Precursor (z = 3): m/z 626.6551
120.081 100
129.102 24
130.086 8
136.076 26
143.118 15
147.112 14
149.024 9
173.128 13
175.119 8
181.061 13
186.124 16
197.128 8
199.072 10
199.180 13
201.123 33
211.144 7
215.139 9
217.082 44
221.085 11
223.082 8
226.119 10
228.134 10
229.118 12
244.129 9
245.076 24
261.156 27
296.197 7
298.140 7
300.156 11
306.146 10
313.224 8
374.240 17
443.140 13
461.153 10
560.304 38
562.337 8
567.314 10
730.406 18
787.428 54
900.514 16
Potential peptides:
- DEDTVTGFLLGGIGELNK - near certain, 99%
Mods: none
Calculated mass: 1876.9418 Da
Mass error: +0.9 ppm
Intensity explained: 69%
Bonds covered: 9 of 17
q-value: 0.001
Source protein: V-type proton ATPase subunit F (Atp6v1f, Q9D1K2)
Residues: 13-30
Organism: Mus musculus
Measured neutral mass: 1876.943 Da
Order not fixed by the main ion series: D1-E2, D3-T4, V5-L9, G12-I13, G14-E15
Fragment annotation: 120.081 is Imm-F, 129.102 is y1-H2O, 130.086 is y1-NH3, 147.112 is y1, 173.128 is TV-CO internal, 201.123 is TV internal, 217.082 is a2, 228.134 is LN internal, 244.129 is y2-NH3, 245.076 is b2, 261.156 is y2, 300.156 is IGE internal, 306.146 is TGF internal, 374.240 is y3, 443.140 is b4-H2O, 461.153 is b4, 560.304 is y5, 730.406 is y7, 787.428 is y8, 900.514 is y9

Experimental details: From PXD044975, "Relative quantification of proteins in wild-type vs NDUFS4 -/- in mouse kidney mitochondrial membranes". In terms of species, the sample is from Mus musculus. Sample details: material: kidney mitochondrial membranes; genotype: wild type; health: healthy; time: age 4-5 weeks. Protein digestion was performed with trypsin. Spectra from Q Exactive HF, fragmentation method HCD.